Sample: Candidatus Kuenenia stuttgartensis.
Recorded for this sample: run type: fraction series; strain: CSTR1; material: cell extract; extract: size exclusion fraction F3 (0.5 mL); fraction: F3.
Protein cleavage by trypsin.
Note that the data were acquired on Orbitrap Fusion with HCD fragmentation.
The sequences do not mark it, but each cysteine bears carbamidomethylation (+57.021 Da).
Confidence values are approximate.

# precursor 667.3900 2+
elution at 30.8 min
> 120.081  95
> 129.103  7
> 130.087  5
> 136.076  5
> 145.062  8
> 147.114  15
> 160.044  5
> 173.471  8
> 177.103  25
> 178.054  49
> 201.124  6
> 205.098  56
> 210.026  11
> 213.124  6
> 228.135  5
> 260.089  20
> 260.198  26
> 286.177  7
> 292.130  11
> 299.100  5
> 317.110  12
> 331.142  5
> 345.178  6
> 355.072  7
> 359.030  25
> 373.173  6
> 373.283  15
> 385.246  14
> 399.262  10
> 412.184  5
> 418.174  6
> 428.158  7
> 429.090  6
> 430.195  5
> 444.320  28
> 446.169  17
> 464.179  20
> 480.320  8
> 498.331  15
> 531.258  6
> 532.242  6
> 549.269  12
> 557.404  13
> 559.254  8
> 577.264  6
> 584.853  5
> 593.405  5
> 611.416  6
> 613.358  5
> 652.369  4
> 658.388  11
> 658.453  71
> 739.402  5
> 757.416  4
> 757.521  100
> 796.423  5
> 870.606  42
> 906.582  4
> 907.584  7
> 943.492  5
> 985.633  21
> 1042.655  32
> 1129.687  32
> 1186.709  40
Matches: {"FGSGDIVTIAILK": "99%"}
Monoisotopic mass: 1332.7653 Da
Precursor error: +0.1 ppm
Explained intensity: 77%
Backbone bonds with an ion: 12 of 12
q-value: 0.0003
From protein: Large ribosomal subunit protein uL15 (rplO, Q1Q158)
Residues: 85-97
Taxon: Kuenenia stuttgartiensis
Precursor neutral mass: 1332.765 Da
Peptide ends: one end was not made by the enzyme
Order not shown by the fragments: none
Ions assigned: 757.521 -> y(7), 120.081 -> imm. F, 658.453 -> y(6), 205.098 -> b(2), 870.606 -> y(8), 1186.709 -> y(12), 1129.687 -> y(11), 1042.655 -> y(10), 444.320 -> y(4), 260.198 -> y(2), 177.103 -> a(2), 985.633 -> y(9), 464.179 -> b(5), 260.089 -> int(SGD), 446.169 -> b(5)-H2O, 147.114 -> y(1), 373.283 -> y(3), 385.246 -> int(VTIA), 557.404 -> y(5), 549.269 -> a(6), 317.110 -> int(GSGD), 658.388 -> parent-H2O++, 292.130 -> b(3), 399.262 -> int(TIAI), 145.062 -> int(GS), 559.254 -> b(6)-H2O, 286.177 -> int(TIA), 129.103 -> y(1)-H2O, 201.124 -> int(VT), 577.264 -> b(6), 373.173 -> int(SGDI), 130.087 -> y(1)-NH3, 331.142 -> b(4)-H2O, 584.853 -> y(12)-H2O++, 943.492 -> b(10)-H2O